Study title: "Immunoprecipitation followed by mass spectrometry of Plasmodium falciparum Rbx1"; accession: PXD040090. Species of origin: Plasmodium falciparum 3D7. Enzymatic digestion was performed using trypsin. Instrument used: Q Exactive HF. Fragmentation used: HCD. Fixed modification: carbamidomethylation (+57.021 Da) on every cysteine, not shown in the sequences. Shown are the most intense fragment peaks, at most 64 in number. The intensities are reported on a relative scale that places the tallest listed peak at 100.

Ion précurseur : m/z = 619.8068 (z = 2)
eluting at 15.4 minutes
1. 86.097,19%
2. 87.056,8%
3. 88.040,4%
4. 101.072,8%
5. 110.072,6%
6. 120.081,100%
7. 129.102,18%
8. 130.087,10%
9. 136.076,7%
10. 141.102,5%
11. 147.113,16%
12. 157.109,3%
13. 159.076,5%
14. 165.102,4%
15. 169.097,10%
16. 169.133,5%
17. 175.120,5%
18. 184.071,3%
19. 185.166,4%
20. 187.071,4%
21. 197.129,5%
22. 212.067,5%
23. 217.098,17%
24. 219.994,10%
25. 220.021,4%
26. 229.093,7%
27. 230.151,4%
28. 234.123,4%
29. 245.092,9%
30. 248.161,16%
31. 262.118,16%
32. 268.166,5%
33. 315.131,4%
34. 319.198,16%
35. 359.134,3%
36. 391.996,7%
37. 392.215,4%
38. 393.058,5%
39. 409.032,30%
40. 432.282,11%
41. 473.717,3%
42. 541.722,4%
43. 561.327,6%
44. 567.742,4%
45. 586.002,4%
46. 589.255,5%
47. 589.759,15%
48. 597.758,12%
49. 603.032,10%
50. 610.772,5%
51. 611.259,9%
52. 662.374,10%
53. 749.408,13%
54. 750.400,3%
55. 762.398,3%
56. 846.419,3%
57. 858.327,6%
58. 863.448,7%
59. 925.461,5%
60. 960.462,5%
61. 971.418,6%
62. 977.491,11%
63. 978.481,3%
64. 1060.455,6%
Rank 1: FNNNSTELATK (confidence 99%)
Modified residues: none
Intensity explained: 53%
Backbone bonds with an ion: 9 of 10
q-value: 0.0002
Source protein: Niemann-Pick type C1-related protein (NCR1, Q8I266)
Location: 1010-1020
Protein's organism: Plasmodium falciparum
Order not shown by the fragments: F1-N2
Peak assignments:
  120.081 Imm-F
  86.097 Imm-L/I
  129.102 y1-H2O
  147.113 y1
  248.161 y2
  319.198 y3
  262.118 b2
  749.408 y7
  977.491 y9
  432.282 y4
  130.087 y1-NH3
  662.374 y6
  245.092 b2-NH3
  87.056 Imm-N
  863.448 y8
  229.093 internal-NN
  561.327 y5
  960.462 y9-NH3
  234.123 a2
  230.151 y2-H2O
  359.134 b3-NH3
  846.419 y8-NH3